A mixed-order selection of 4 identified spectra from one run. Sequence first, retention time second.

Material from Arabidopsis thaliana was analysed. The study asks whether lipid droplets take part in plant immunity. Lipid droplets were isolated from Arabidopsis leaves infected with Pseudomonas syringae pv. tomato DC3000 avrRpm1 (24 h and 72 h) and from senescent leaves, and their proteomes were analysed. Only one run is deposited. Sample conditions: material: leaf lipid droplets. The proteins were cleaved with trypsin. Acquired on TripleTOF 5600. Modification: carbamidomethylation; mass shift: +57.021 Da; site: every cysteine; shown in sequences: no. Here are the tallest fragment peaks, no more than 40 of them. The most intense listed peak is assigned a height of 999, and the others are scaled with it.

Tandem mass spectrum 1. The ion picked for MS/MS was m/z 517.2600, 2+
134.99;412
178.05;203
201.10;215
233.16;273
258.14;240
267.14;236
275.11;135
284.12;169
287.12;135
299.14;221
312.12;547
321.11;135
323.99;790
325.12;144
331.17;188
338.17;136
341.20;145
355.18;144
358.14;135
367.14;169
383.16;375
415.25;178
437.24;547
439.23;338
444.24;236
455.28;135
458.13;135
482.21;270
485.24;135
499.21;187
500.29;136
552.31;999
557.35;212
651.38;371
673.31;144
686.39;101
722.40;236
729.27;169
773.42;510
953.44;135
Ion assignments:
* 258.14 = y2-H2O
* 284.12 = a3
* 312.12 = b3
* 383.16 = b4
* 439.23 = y3
* 552.31 = y4
* 651.38 = y5
* 722.40 = y6
Peptide: [-17.0265]-QAEAVLYEK, probability 0.95
Recorded at 48.1 min

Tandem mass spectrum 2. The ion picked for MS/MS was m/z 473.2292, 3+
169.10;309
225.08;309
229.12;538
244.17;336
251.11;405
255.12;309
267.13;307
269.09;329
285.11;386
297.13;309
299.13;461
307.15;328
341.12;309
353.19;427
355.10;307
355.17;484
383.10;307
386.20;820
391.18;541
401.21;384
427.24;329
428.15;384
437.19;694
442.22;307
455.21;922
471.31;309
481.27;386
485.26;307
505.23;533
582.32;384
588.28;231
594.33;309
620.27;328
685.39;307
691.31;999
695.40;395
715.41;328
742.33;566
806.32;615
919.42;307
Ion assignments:
* 244.17 = y2
* 386.20 = b4
* 481.27 = b5-H2O
* 505.23 = y4
* 620.27 = y5
* 691.31 = y6
* 742.33 = y7-CH4SO
* 806.32 = y7
* 919.42 = y8
Peptide: ASNILLDADM[+15.9949]NPK, probability 0.90
Recorded at 47.8 min

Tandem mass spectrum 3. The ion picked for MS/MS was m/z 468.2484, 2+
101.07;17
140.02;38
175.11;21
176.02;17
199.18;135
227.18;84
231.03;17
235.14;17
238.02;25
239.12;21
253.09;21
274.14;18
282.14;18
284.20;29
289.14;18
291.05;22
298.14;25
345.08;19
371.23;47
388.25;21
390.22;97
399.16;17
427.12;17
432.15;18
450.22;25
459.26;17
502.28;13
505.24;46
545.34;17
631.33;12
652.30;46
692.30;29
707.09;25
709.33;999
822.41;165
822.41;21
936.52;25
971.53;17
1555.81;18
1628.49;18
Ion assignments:
* 199.18 = a2
* 227.18 = b2
* 284.20 = b3
* 505.24 = y4
* 692.30 = y6-NH3
* 709.33 = y6
* 822.41 = y7
Peptide: IIGFDNTR, probability 0.99
Recorded at 43.8 min

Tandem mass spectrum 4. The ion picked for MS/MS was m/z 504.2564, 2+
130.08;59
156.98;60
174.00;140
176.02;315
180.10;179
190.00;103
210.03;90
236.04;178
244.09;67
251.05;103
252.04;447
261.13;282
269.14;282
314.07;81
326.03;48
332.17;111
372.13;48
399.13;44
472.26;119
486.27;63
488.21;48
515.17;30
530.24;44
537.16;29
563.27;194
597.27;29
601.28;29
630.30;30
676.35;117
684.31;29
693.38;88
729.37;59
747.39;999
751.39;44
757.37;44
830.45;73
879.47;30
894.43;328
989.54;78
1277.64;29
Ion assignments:
* 130.08 = y1-NH3
* 261.13 = b2
* 332.17 = b3
* 472.26 = precursor-CH4SO²⁺
* 563.27 = y5
* 676.35 = y6
* 729.37 = y7-H2O
* 747.39 = y7
* 894.43 = y8
Peptide: IM[+15.9949]AISEAEK, probability 0.98
Recorded at 30.4 min